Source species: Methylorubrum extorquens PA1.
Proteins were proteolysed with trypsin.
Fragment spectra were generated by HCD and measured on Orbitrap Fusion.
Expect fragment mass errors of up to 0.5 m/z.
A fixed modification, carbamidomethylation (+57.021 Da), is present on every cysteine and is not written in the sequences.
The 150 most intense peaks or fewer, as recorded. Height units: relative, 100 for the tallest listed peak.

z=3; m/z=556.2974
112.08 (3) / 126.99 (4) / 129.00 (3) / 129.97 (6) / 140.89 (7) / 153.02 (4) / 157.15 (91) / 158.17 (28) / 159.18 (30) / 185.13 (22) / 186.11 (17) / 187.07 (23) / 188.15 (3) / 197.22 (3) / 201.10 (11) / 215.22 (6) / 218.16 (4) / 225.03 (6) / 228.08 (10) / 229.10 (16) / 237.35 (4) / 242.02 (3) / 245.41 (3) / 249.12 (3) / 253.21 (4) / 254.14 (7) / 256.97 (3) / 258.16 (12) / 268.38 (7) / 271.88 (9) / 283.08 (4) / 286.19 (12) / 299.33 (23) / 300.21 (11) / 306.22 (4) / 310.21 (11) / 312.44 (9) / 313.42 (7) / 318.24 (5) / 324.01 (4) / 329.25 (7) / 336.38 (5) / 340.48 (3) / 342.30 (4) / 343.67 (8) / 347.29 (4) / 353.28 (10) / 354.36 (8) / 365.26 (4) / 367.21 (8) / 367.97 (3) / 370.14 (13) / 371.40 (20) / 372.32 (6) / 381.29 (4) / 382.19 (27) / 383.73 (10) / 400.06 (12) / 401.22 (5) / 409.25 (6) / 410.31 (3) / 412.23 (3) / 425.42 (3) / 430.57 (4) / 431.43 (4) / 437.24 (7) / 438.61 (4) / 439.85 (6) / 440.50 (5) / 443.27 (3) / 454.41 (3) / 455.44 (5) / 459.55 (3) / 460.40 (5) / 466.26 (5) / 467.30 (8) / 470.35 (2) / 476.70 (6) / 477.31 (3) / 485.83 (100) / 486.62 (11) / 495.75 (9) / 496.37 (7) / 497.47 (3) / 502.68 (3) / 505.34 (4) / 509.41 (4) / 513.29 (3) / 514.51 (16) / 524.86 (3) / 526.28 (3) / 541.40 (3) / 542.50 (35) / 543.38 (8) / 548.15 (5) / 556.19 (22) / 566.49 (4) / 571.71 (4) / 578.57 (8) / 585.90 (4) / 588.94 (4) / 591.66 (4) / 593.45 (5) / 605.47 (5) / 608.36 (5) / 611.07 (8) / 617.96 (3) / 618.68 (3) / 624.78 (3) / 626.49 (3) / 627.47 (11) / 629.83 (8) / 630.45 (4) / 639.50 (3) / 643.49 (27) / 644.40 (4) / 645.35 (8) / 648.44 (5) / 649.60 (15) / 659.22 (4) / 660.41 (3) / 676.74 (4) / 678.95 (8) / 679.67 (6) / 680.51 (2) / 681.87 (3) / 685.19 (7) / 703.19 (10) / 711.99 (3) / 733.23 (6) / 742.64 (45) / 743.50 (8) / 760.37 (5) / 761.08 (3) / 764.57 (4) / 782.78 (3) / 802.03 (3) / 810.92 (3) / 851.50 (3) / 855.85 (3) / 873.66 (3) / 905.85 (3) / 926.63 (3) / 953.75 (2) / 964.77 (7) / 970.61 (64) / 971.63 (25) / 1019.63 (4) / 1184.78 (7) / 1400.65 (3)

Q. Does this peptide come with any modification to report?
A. Nope.

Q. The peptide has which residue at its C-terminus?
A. Arginine (R)

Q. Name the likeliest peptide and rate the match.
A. ALNALTLPMVEAMHR (99%)

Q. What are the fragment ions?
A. y2 = 312.44, y3 = 443.27, y4 = 514.51, y5 = 643.49, y6 = 742.64, y7 = 873.66, y8 = 970.61, y8²⁺ = 485.83, y9²⁺ = 542.50, y10 = 1184.78, y11²⁺ = 649.60, b2 = 185.13, b3 = 299.33, b4 = 370.14, b4-NH3 = 353.28, a2 or y1-H2O = 157.15, y5 isotope = 644.40, y6 isotope = 743.50, y8 isotope = 971.63

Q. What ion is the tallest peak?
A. m/z 485.83 corresponds to y8²⁺, i.e. the last 8 residues (PMVEAMHR), charge 2+.